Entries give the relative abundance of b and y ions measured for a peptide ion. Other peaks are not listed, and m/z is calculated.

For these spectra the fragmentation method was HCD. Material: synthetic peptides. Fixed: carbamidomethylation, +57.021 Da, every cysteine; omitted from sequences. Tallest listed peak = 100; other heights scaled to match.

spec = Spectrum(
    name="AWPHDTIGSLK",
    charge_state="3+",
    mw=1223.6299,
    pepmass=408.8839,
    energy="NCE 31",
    mz_values=[147.113,258.124,259.171,260.197,347.229,354.659,404.250,411.201,435.738,484.264,492.235,517.334,577.304,607.262,618.382,733.409,870.468,878.416,967.521],
    intensity_values=[35,38,1,7,4,1,13,2,80,100,2,5,3,1,8,41,10,2,1],
    label=["y1","b2","y5^2+","y2","y3","b6^2+","y4","b7^2+","y8^2+","y9^2+","b4","y5","y10^2+","b5","y6","y7","y8","b8","y9"]
)

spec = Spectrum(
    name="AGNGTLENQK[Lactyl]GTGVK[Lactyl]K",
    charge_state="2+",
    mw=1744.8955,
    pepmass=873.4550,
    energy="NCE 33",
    mz_values=[147.113,243.109,300.130,347.229,503.319,604.366,661.388,861.504,1103.605,1232.648,1345.732],
    intensity_values=[26,13,11,100,38,16,81,53,55,57,38],
    label=["y1","b3","b4","y2","y4","y5","y6","y7","y9","y10","y11"]
)

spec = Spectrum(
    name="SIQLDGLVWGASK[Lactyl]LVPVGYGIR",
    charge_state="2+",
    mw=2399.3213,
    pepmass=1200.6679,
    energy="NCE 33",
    mz_values=[175.119,201.123,288.203,329.182,345.224,442.266,508.288,557.293,565.309,614.314,664.378,714.380,727.398,761.430,826.467,860.499,973.583,1012.546,1069.568,1113.612,1140.605,1173.699,1227.637,1260.731,1331.768,1388.790,1540.837,1574.869,1673.937,1787.021,1844.043,1959.070],
    intensity_values=[9,7,1,15,6,3,3,2,12,6,3,1,7,100,3,18,13,2,1,1,1,8,1,17,10,43,1,46,17,2,4,2],
    label=["y1","b2","y2","b3","y3","b4","y4","b5","y5","b6","y6","b13^2+","b7","y7","b8","y8","y9","b9","b10","b21^2+","b11","y10","b12","y11","y12","y13","b14","y14","y15","y16","y17","y18"]
)

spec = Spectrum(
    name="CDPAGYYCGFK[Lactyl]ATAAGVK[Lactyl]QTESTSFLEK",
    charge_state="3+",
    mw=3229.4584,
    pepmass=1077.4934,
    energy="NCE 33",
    mz_values=[147.113,276.155,389.239,501.176,536.308,623.340,724.388,811.420,940.462,1041.510,1169.568,1369.685,1525.774,1596.812,1667.849],
    intensity_values=[57,18,37,10,29,38,15,43,42,100,82,89,37,27,13],
    label=["y1","y2","y3","b5","y4","y5","y6","y7","y8","y9","y10","y11","y13","y14","y15"]
)

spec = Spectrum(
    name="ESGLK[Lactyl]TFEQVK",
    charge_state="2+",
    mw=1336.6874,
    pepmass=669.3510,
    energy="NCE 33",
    mz_values=[147.113,217.082,246.181,274.103,374.240,476.261,503.282,532.803,650.351,751.398,951.515,1064.599,1121.620],
    intensity_values=[29,6,12,14,14,10,16,3,31,100,62,4,10],
    label=["y1","b2","y2","b3","y3","y7^2+","y4","y8^2+","y5","y6","y7","y8","y9"]
)

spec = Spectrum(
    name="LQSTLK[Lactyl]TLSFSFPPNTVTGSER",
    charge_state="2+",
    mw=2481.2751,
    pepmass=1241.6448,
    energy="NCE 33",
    mz_values=[175.119,242.150,448.215,1057.527,1291.628,1438.696],
    intensity_values=[24,28,18,100,20,24],
    label=["y1","b2","y4","y10","y12","y13"]
)

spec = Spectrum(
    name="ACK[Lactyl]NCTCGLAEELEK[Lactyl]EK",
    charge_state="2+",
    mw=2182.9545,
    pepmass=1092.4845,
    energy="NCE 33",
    mz_values=[147.113,476.271,605.314,976.483,1047.520,1217.626],
    intensity_values=[43,100,67,54,53,42],
    label=["y1","y3","y4","y7","y8","y10"]
)

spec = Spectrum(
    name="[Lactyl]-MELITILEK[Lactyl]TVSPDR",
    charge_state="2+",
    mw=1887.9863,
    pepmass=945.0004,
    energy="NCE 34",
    mz_values=[175.119,387.199,474.231,674.347,874.463,1003.505,1116.589,1229.674,1330.721,1443.805],
    intensity_values=[100,49,83,19,24,39,98,29,96,33],
    label=["y1","y3","y4","y6","y7","y8","y9","y10","y11","y12"]
)

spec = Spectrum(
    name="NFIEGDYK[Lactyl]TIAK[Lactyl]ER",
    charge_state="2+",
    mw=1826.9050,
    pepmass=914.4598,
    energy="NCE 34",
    mz_values=[175.119,262.119,304.162,375.203,504.245,504.278,575.315,676.294,688.399,789.446,989.563,1152.626,1267.653,1324.674,1453.717,1566.801],
    intensity_values=[28,71,12,48,2,17,39,2,22,55,38,53,18,90,100,30],
    label=["y1","b2","y2","b3","b4","y3","y4","b6","y5","y6","y7","y8","y9","y10","y11","y12"]
)